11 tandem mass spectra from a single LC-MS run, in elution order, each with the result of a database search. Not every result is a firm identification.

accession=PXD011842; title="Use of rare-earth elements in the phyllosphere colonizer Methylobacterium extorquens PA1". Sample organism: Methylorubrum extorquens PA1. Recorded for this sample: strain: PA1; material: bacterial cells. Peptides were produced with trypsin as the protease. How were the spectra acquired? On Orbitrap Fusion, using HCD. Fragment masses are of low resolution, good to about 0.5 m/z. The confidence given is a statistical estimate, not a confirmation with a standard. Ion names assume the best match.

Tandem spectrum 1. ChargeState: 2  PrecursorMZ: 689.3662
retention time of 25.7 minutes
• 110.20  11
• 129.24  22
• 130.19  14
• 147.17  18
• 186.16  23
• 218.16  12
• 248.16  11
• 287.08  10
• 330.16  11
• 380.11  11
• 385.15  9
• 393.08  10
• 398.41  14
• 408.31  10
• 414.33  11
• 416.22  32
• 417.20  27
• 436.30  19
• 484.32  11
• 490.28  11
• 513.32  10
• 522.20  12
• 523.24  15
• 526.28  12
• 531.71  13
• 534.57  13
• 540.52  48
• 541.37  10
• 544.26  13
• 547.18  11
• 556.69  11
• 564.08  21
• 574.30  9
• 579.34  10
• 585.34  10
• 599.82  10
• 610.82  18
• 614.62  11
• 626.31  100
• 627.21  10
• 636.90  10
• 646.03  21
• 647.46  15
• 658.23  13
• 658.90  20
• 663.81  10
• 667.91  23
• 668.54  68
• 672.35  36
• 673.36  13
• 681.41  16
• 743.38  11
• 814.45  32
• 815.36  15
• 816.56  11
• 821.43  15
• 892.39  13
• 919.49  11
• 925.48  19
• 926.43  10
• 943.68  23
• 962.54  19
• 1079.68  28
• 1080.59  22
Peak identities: 540.52 -> y11^2, 672.35 -> y7, 814.45 -> y9, 416.22 -> y4, 1079.68 -> y11, 186.16 -> b2, 1080.59 -> y11 13C, 129.24 -> y1-H2O, 925.48 -> y10-NH3, 436.30 -> b4, 962.54 -> b10, 147.17 -> y1, 815.36 -> y9 13C, 673.36 -> y7 13C, 248.16 -> y2, 110.20 -> H immonium, 743.38 -> y8, 408.31 -> a4, 926.43 -> y10-NH3 13C
Candidate: (carb)-AAIHQAAGQAPATK, likely

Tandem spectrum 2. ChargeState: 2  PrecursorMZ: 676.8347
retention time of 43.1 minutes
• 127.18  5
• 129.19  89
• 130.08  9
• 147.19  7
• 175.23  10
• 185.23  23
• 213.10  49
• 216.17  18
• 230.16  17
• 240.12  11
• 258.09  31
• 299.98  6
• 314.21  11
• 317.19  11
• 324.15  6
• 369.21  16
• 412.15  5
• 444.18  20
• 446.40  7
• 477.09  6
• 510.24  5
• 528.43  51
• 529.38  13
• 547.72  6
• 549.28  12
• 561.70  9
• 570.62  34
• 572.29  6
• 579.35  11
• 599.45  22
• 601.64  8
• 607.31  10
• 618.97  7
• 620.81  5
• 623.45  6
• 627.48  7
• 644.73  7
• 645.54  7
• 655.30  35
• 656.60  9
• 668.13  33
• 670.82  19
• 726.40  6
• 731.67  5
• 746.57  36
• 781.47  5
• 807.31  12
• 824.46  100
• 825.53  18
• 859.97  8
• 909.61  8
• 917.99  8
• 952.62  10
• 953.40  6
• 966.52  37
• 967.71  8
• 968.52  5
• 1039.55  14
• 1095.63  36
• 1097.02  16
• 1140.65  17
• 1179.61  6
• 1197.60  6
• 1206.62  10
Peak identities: 129.19 -> a1, 528.43 -> y5, 966.52 -> y9, 746.57 -> y7, 1095.63 -> y10, 668.13 -> precursor-H2O^2, 258.09 -> b2, 599.45 -> y6, 444.18 -> b4, 230.16 -> a2, 369.21 -> b3-H2O, 529.38 -> y5 13C, 240.12 -> b2-H2O, 579.35 -> a5, 175.23 -> y1, 607.31 -> b5, 909.61 -> y8, 967.71 -> y9 13C, 1179.61 -> y11-NH3, 726.40 -> a6, 510.24 -> y5-H2O
Candidate: (cam)-VTEGYFAPQAGR, toss-up

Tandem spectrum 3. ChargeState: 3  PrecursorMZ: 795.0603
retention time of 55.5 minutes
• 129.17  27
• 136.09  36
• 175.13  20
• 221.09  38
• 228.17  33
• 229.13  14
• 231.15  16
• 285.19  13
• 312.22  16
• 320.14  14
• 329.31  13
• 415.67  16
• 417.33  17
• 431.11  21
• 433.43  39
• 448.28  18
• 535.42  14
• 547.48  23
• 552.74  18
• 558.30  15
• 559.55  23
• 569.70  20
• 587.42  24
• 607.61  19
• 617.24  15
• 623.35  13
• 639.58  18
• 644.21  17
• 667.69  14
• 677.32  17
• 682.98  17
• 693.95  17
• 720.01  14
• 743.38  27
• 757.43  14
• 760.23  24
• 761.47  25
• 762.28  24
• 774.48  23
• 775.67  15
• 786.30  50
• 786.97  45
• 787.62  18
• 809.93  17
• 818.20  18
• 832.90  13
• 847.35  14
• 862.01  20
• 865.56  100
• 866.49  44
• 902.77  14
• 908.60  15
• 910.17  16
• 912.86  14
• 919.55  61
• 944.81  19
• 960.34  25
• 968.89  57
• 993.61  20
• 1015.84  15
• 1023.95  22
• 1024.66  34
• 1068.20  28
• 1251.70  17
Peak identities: 865.56 -> y7, 968.89 -> y17^2, 866.49 -> y7 13C, 433.43 -> y7^2, 221.09 -> b2, 136.09 -> Y immonium, 760.23 -> b14^2, 547.48 -> b5, 862.01 -> y15^2, 175.13 -> y1, 993.61 -> y8, 639.58 -> y5, 448.28 -> b4, 1251.70 -> y10, 312.22 -> y2, 320.14 -> b3
Candidate: YGVQVNSLGLTEQ(deam)QPENNVHR, toss-up; alternatively YGVQVN(deam)SLGLTEQQPENNVHR, long shot; alternatively YGVQVNSLGLTEQQ(deam)PENNVHR, long shot; alternatively YGVQVNSLGLTEQQPENN(deam)VHR, long shot
Positional isomers that this scan does not fully resolve.
Protein's organism: Methylorubrum extorquens

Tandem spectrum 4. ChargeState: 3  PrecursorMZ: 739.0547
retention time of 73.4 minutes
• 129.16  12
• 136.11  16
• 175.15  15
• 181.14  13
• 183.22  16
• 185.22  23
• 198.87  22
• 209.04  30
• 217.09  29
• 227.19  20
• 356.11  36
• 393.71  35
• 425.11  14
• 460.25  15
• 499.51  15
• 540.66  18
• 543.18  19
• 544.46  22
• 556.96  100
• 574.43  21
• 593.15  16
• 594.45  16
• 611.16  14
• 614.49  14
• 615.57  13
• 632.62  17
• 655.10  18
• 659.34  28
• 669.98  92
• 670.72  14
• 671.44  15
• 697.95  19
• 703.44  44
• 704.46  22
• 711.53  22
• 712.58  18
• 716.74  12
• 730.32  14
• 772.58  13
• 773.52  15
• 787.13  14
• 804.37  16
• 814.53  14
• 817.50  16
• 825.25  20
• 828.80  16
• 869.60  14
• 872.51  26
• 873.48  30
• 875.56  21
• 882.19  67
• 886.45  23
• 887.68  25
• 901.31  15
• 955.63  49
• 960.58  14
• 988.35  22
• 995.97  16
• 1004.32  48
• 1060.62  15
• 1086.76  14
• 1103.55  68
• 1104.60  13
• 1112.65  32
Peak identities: 556.96 -> y10^2, 1103.55 -> b10, 703.44 -> b6, 1112.65 -> y10, 659.34 -> y6, 886.45 -> y8, 704.46 -> b6 13C, 544.46 -> y5, 875.56 -> b8, 574.43 -> b5, 804.37 -> b7, 175.15 -> y1, 869.60 -> y8-NH3, 614.49 -> y11^2, 960.58 -> a9, 1104.60 -> b10 13C, 772.58 -> y7, 129.16 -> b2^2
Candidate: (carb)-GRAFVETALDPENLDAAVKR, long shot

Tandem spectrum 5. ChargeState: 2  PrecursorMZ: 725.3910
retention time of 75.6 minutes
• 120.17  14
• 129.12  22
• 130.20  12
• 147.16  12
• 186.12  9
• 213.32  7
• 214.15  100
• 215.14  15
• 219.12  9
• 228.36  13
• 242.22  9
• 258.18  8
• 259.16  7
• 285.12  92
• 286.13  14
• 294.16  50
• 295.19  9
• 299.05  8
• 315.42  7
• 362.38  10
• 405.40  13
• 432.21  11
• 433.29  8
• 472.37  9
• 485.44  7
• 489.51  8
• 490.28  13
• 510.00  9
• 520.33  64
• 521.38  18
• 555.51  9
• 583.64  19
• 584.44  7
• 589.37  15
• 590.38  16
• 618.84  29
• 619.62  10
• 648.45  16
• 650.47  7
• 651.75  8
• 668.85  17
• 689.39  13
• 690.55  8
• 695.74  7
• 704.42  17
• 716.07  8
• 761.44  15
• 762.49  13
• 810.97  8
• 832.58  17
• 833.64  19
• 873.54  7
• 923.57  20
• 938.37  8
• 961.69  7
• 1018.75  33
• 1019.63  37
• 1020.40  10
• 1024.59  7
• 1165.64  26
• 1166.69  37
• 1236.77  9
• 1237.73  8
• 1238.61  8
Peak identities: 214.15 -> b2, 285.12 -> b3, 520.33 -> y4, 294.16 -> y2, 1018.75 -> y9, 618.84 -> y11^2, 1165.64 -> y10, 129.12 -> y1-H2O, 583.64 -> y10^2, 521.38 -> y4 13C, 832.58 -> y7, 648.45 -> y5, 761.44 -> y6, 120.17 -> F immonium, 689.39 -> b7, 147.16 -> y1, 432.21 -> b4, 1236.77 -> y11, 510.00 -> y9^2, 186.12 -> a2, 1237.73 -> y11 13C, 489.51 -> b5, 961.69 -> y8
Candidate: (carb)-AVAFGEALKPEFK, very likely
Formula: C68H104N16O19
Error: +0.7 ppm
Cleavages seen: 10 of 12
Protein's organism: Methylorubrum extorquens
Order taken from the database: A1-V2, P10-E11

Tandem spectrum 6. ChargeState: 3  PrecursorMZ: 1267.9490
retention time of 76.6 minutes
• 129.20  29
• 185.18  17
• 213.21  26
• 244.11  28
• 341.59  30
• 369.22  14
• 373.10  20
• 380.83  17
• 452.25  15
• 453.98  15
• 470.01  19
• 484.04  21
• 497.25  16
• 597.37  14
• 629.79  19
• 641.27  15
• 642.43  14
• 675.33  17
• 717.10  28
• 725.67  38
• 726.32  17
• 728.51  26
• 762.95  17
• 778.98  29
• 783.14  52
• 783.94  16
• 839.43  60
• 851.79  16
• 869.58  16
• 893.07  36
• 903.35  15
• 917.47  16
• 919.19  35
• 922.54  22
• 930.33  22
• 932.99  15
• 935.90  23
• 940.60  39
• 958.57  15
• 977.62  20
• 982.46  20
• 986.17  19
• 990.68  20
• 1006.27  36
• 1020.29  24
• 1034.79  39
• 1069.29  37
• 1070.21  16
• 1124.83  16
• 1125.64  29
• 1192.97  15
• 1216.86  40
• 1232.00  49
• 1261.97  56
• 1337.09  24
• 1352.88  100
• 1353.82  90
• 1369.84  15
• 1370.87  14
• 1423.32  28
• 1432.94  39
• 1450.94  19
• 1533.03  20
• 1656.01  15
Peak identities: 1352.88 -> y26^2, 1261.97 -> precursor-H2O^3, 783.14 -> y15^2, 940.60 -> b9, 129.20 -> y1-H2O, 244.11 -> y2, 213.21 -> b2, 935.90 -> y27^3, 922.54 -> b9-H2O or y9-NH3, 1450.94 -> y14, 675.33 -> y7, 185.18 -> a2 or b4^2, 497.25 -> b5, 1124.83 -> y11, 869.58 -> b8, 1369.84 -> b14, 369.22 -> b4, 1370.87 -> b14 13C
Candidate: LVGVQIMQAGTPSSN(deam)GFEGSLYNPNDGKTYSGSVTPK, toss-up; alternatively LVGVQIMQAGTPSSNGFEGSLYN(deam)PNDGKTYSGSVTPK, long shot
Positional isomers that this scan does not fully resolve.

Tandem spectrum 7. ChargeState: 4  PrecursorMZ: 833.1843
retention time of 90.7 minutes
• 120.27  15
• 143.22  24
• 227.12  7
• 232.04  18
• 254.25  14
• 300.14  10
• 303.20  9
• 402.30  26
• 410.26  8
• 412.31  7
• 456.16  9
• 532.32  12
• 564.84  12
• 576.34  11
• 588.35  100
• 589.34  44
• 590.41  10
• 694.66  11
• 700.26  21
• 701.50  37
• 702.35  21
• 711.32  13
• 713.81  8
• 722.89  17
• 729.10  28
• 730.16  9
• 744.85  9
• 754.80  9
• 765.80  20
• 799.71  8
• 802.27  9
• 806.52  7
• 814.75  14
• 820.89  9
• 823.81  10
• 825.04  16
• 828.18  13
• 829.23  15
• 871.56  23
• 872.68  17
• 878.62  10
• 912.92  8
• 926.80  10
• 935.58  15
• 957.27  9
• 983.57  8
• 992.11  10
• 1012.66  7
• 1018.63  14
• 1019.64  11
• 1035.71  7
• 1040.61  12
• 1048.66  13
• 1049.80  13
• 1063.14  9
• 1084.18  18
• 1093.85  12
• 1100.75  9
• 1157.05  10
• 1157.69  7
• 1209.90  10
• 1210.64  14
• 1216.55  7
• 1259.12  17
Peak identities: no ion series assigned
Candidate: no confident match

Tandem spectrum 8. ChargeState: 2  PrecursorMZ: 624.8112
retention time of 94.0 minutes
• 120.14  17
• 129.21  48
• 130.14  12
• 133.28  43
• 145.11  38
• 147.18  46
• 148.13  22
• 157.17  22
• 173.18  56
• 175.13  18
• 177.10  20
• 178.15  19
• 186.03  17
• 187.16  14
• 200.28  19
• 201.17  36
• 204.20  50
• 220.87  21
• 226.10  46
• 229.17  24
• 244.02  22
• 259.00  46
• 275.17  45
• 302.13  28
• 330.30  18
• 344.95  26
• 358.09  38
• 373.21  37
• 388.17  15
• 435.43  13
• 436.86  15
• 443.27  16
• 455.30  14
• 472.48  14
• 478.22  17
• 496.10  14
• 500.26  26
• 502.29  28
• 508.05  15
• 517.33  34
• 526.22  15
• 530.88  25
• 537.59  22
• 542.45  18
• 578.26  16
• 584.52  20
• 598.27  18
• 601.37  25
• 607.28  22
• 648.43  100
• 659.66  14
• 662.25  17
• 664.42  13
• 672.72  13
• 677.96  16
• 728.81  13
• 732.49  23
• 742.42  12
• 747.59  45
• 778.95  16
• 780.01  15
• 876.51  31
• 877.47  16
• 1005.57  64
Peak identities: 648.43 -> y6, 1005.57 -> y9, 204.20 -> y2, 129.21 -> y1-H2O, 147.18 -> y1, 226.10 -> b2-H2O, 275.17 -> y3, 747.59 -> y7, 145.11 -> b1, 373.21 -> b3, 517.33 -> y5, 876.51 -> y8, 502.29 -> b4, 601.37 -> b5, 732.49 -> b6, 877.47 -> y8 13C, 388.17 -> y4
Candidate: (carb)-TVEEVMELAGK, very likely
Formula: C52H89N13O20S
Error: +0.9 ppm
Cleavages seen: 10 of 10
Protein's organism: Methylorubrum extorquens
Order taken from the database: none

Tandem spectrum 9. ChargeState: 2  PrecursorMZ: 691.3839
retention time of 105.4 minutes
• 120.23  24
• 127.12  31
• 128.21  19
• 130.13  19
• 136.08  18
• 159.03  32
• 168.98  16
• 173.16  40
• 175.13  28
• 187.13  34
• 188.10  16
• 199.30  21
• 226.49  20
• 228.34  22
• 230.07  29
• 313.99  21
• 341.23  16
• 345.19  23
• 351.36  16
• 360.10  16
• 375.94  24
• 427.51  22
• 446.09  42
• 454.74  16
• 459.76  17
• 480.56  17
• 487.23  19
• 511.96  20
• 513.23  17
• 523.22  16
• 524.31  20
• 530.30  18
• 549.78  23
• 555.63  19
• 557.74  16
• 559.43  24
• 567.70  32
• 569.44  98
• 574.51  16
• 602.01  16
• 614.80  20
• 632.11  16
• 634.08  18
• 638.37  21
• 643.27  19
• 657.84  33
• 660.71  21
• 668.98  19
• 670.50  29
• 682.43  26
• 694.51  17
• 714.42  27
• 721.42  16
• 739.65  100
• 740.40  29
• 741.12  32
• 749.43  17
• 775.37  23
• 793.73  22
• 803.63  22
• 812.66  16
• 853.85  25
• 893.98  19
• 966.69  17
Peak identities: 739.65 -> y7, 569.44 -> y5, 159.03 -> W immonium, 230.07 -> b1, 175.13 -> y1, 714.42 -> b6, 682.43 -> precursor-H2O^2, 643.27 -> b5, 530.30 -> b4, 966.69 -> y9, 513.23 -> b4-NH3, 341.23 -> y3-H2O
Candidate: (carb)-WADNIAVPIAIR, very likely
Formula: C63H100N18O17
Error: +1.3 ppm
Cleavages seen: 7 of 11
Protein's organism: Methylorubrum extorquens
Order taken from the database: A2-D3, P8-I11

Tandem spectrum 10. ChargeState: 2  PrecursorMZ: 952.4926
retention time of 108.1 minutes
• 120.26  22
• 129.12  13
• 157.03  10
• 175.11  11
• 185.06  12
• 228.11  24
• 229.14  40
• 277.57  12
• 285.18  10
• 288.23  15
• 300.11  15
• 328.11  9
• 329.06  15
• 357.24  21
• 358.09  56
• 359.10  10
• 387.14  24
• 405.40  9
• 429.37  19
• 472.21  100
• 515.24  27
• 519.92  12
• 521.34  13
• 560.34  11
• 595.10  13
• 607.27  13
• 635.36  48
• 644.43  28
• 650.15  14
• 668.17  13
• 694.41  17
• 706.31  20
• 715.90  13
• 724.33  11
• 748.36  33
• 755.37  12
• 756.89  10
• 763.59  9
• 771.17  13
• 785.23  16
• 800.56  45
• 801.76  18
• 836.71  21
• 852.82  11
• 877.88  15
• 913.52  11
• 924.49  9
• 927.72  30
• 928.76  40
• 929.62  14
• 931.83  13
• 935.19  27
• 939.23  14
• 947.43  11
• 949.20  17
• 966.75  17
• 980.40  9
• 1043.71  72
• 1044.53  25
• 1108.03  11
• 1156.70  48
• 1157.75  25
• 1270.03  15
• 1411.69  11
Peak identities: 472.21 -> b4, 1043.71 -> y10, 1156.70 -> y11, 635.36 -> b5, 800.56 -> y8, 928.76 -> y9, 748.36 -> b6, 644.43 -> y6, 515.24 -> y5, 1044.53 -> y10 13C, 1157.75 -> y11 13C, 228.11 -> b2, 357.24 -> b3, 801.76 -> y8 13C, 288.23 -> y2, 929.62 -> y9 13C, 607.27 -> a5, 175.11 -> y1
Candidate: (carb)-ALEDYLIDQGVEGAVLR, very likely
Formula: C83H134N22O29
Error: +1.0 ppm
Cleavages seen: 12 of 16
Protein's organism: Methylorubrum extorquens
Order taken from the database: A1-L2, G10-V11, G13-V15

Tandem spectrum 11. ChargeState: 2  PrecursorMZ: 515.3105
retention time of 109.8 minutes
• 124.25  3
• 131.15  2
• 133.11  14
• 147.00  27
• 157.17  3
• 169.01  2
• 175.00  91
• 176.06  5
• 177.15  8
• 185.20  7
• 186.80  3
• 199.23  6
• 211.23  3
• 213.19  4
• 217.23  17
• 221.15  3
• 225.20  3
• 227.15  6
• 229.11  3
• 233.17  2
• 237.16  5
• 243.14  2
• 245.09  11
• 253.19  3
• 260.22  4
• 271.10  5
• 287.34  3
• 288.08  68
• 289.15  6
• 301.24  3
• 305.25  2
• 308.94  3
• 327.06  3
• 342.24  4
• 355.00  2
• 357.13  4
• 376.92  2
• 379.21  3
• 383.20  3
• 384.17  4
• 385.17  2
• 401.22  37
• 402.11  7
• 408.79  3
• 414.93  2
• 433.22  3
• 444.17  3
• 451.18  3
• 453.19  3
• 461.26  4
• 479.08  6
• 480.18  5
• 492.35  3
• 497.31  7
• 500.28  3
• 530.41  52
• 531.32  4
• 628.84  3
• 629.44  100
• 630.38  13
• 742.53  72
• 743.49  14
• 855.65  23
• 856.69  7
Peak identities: 629.44 -> y5, 175.00 -> b1 or y1, 742.53 -> y6, 288.08 -> b2 or y2, 530.41 -> y4, 401.22 -> y3 or b3, 147.00 -> a1, 855.65 -> y7, 743.49 -> y6 13C, 630.38 -> y5 13C, 856.69 -> y7 13C, 260.22 -> a2, 531.32 -> y4 13C, 157.17 -> y1-H2O, 500.28 -> b4
Candidate: (carb)-MLLVEIIR, very likely
Formula: C46H84N12O12S
Error: +1.2 ppm
Cleavages seen: 4 of 7
Order taken from the database: E5-R8